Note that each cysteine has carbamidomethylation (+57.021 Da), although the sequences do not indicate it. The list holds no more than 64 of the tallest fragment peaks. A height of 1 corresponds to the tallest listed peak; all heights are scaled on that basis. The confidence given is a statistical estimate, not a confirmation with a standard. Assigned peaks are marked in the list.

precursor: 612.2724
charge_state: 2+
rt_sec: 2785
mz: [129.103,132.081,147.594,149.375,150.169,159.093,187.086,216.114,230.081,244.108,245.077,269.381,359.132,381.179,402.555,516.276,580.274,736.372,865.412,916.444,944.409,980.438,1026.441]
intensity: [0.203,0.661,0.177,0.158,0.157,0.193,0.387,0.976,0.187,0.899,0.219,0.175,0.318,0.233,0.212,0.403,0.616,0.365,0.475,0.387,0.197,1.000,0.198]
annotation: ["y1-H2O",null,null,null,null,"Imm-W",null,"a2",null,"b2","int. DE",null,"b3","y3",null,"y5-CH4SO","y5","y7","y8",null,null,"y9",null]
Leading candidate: GWDEGVAQM(+15.99)SK
Estimated confidence: confident, 99%
Alternative assignments: none
PTMs: oxidation on M9
Elemental formula: C51H78N14O19S
Calculated mass: 1222.5288 Da
Precursor mass error: +1.2 ppm
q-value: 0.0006
Species: Hypsibius exemplaris
Observed mass: 1222.530 Da
Order not shown by the fragments: G1-W2, G5-V6, A7-Q8, M9-K11

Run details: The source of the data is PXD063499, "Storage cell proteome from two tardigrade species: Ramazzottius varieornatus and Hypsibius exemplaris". The study's record names Ramazzottius varieornatus and Hypsibius exemplaris. Peptides were produced with trypsin as the protease. The mass spectrometer used was Orbitrap Exploris 480, with HCD as the fragmentation method.